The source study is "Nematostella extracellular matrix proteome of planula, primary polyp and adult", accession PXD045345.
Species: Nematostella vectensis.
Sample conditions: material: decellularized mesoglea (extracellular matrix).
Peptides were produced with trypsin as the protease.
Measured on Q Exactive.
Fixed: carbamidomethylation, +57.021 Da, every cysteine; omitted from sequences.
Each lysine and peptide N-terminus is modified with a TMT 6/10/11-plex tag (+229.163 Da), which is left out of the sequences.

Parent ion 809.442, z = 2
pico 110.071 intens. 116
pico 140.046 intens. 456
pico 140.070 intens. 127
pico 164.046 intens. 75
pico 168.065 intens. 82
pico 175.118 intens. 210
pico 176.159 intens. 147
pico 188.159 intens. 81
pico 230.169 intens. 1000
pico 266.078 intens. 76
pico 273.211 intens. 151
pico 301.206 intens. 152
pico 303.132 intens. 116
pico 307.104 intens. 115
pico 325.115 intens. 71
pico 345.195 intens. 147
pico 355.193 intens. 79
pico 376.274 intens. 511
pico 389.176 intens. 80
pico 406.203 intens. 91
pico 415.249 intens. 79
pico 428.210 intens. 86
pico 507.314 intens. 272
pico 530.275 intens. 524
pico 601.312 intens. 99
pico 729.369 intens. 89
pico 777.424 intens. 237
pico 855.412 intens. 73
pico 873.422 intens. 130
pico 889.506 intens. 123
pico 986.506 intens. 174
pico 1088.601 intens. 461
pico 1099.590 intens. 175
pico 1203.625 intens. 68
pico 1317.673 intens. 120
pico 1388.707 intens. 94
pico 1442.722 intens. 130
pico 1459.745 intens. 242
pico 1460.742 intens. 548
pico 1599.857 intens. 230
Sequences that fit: {"ANDAQGSLLISGSR": "99%"}
PTMs: only the fixed ones
Molecular formula: C64[13C]4H117N20[15N]O24
Theoretical neutral mass: 1616.8685 Da
Matched intensity: 48%
Cleavages seen: 10 of 13
Explained peaks: {"175.118": "y1+", "230.169": "whole tag", "273.211": "a1+", "301.206": "b1+", "389.176": "y4-NH3+", "406.203": "y4+", "415.249": "b2+", "530.275": "b3+", "601.312": "b4+", "729.369": "b5+", "855.412": "b7-H2O+", "873.422": "b7+", "889.506": "y9+", "986.506": "b8+", "1088.601": "y11+", "1099.590": "b9+", "1203.625": "y12+", "1317.673": "y13+"}